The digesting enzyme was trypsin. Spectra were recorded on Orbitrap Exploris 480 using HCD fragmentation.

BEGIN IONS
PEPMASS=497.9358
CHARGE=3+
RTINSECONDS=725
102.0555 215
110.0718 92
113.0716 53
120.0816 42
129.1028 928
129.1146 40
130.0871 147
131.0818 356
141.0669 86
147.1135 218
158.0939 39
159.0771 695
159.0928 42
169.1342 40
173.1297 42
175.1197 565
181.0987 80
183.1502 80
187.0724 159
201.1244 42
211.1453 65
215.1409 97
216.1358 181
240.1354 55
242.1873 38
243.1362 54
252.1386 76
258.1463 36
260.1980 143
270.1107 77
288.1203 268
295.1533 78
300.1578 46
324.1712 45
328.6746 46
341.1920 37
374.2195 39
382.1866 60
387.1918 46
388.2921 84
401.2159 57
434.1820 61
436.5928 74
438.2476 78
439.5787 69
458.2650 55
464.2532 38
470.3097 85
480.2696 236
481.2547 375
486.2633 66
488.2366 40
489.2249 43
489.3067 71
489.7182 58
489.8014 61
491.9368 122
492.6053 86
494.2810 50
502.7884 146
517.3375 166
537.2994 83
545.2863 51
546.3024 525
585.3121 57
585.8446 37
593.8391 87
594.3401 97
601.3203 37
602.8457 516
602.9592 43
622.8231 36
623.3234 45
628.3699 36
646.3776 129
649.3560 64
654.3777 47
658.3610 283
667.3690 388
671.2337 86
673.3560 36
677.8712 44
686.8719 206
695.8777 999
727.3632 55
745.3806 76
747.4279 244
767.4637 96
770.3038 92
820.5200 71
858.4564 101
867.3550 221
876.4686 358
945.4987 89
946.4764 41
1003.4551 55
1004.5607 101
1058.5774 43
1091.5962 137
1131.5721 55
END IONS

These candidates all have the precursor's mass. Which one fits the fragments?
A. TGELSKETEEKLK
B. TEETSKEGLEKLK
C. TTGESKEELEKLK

A fits best. Matched b and y ions stand at 20 for A, 7 for B and 7 for C.

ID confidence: secure, 99%
Explained peaks:
* 147.1135 = y_1
* 260.1980 = y_2
* 388.2921 = y_3
* 517.3375 = y_4
* 646.3776 = y_5
* 747.4279 = y_6
* 374.2195 = y_6++
* 876.4686 = y_7
* 1004.5607 = y_8
* 502.7884 = y_8++
* 1091.5962 = y_9
* 546.3024 = y_9++
* 602.8457 = y_10++
* 667.3690 = y_11++
* 695.8777 = y_12++
* 464.2532 = y_12+++
* 159.0771 = b_2
* 288.1203 = b_3
* 488.2366 = b_5
* 745.3806 = b_7
* 673.3560 = b_12++
* 129.1028 = y_1-H2O
* 130.0871 = y_1-NH3
* 242.1873 = y_2-H2O
* 628.3699 = y_5-H2O
* 858.4564 = y_7-H2O
* 494.2810 = y_8-NH3++
* 537.2994 = y_9-H2O++
* 593.8391 = y_10-H2O++
* 594.3401 = y_10-NH3++
* 658.3610 = y_11-H2O++
* 686.8719 = y_12-H2O++
* 141.0669 = b_2-H2O
* 270.1107 = b_3-H2O
* 300.1578 = b_6-NH3++
* 727.3632 = b_7-H2O
* 131.0818 = a_2
* 491.9368 = precursor-H2O+++
* 173.1297 = int(LS-CO)
* 187.0724 = int(GE)
* 201.1244 = int(LS)
* 215.1409 = int(EL-CO)
* 216.1358 = int(SK)
* 240.1354 = int(KE-H2O)
* 243.1362 = int(EL)
* 258.1463 = int(KE)
* 387.1918 = int(EEK)
* 458.2650 = int(ELSK)
* 102.0555 = imm(E)